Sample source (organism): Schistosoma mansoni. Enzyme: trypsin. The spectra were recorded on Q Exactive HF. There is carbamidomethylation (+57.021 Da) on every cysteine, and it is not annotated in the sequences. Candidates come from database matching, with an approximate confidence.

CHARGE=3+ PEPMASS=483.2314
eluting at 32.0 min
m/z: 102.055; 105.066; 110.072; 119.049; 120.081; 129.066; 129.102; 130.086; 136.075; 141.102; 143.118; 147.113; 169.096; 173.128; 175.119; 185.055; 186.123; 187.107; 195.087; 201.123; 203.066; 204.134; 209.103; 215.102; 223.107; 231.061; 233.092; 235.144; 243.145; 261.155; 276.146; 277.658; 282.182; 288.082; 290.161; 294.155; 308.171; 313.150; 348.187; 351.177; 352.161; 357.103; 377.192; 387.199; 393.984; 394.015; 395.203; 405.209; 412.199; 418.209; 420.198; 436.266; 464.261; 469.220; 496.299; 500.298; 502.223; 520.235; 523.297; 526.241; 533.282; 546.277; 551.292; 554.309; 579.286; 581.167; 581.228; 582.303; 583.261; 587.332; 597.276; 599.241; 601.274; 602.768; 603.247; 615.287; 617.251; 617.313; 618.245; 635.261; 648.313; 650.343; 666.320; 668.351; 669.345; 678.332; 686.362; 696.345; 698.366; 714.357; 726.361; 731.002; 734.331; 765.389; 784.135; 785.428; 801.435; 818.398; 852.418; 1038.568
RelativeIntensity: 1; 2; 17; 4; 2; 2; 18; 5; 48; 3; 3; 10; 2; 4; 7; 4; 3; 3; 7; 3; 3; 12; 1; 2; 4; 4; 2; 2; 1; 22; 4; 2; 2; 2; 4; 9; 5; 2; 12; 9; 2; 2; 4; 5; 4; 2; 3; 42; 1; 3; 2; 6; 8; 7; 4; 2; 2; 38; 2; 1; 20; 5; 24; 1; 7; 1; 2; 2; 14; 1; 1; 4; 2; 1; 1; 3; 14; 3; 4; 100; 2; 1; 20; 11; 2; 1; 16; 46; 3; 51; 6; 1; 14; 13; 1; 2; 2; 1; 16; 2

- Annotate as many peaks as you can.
  y1+ +K 147.113; y2+ +G 204.134; y3+ +G 261.155; y4+ +S 348.187; y5+ +G 405.209; y6+ +D 520.235; y7+ +D 635.261; y8+ +V 734.331; b3+ +GVH 294.155; b4+ +G 351.177; b5+ +L 464.261; b6+ +S 551.292; b7+ +Y 714.357; y1-NH3+ 130.086; y2-H2O+ 186.123; y2-NH3+ 187.107; y3-H2O+ 243.145; y5-H2O+ 387.199; y6-H2O+ 502.223; y7-H2O+ 617.251; b6-H2O+ 533.282; b7-H2O+ 696.345; a2+ 129.102; a5+ 436.266; a6+ 523.297; a7+ 686.362; internal LS-CO 173.128; internal HG 195.087; internal LS 201.123; internal DD-CO 203.066; internal VD 215.102; internal DD 231.061; internal DDG 288.082; internal HGL 308.171; internal HGLS 395.203; imm. H 110.072; imm. Y 136.075

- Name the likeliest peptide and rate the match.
  * GVHGLSYVDDGSGGK	99%

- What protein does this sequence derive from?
  Major egg antigen (P12812), residues 253 to 267 (other genes whose proteins hold it: 6).

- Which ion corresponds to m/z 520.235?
  You are looking at y6+ at m/z 520.235, which corresponds to the last 6 residues (DGSGGK), charge 1+.